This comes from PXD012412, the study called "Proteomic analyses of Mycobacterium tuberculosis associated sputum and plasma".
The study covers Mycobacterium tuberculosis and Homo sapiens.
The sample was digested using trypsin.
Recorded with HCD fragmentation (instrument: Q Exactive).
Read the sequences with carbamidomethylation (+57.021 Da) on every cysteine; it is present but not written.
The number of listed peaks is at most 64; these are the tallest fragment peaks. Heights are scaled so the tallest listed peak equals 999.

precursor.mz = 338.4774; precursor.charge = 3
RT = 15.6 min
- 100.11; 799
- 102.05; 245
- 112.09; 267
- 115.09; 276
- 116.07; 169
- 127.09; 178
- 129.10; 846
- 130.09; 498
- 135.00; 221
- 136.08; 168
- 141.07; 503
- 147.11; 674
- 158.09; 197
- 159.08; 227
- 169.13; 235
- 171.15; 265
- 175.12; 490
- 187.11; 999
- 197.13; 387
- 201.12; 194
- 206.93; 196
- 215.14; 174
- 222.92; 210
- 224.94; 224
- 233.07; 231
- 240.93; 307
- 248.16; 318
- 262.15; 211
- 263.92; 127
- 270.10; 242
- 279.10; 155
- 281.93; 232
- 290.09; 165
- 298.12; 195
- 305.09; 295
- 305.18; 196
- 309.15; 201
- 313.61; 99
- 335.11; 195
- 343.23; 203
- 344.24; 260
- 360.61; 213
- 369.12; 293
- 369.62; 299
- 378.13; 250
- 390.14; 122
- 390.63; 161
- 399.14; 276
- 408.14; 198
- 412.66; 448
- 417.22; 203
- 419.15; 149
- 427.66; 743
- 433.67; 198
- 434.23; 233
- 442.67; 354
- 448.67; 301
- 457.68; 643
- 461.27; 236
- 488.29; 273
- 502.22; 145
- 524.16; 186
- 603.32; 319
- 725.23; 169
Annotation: {"175.12": "y1", "262.15": "y2", "279.10": "y4^2+", "408.14": "y6^2+", "457.68": "y7^2+", "158.09": "y1-NH3", "270.10": "y4-H2O^2+", "335.11": "y5-NH3^2+", "399.14": "y6-H2O^2+", "448.67": "y7-H2O^2+", "171.15": "a2", "102.05": "imm. E", "112.09": "imm. R-NH3"}
Match: VVEEQESR with a calcium ion in place of two protons (+37.947 Da); the site is not settled - 90%